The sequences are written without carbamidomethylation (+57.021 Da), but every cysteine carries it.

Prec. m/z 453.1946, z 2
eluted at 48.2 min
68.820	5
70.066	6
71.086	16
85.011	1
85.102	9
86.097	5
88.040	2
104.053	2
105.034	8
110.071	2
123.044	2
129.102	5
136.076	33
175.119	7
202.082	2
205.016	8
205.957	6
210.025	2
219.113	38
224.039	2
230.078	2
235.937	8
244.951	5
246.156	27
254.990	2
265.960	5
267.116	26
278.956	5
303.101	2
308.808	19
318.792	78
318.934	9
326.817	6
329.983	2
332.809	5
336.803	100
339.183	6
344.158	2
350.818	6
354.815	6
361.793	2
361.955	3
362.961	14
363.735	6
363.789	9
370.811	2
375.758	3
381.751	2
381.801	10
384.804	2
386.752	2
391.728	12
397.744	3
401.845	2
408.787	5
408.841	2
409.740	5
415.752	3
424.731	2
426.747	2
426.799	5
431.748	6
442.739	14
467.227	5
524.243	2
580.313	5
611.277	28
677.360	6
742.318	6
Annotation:
175.119 → y(1)
246.156 → y(2)
524.243 → y(4)
611.277 → y(5)
742.318 → y(6)
344.158 → y(3)-NH3
267.116 → a(2)
88.040 → imm D
104.053 → imm M
136.076 → imm Y
Match: YMSYDAR - 98%
PTMs: none
Monoisotopic mass: 904.3749 Da
Precursor error: -0.3 ppm
Matched intensity: 21%
Protein's organism: Trypanosoma cruzi
Observed mass: 904.375 Da
Order not shown by the fragments: Y4-D5

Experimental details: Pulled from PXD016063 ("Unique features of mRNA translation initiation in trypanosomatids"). The study's record names Leishmania tarentolae and Trypanosoma cruzi strain CL Brener. The digesting enzyme was trypsin. Instrument for these spectra: Q Exactive.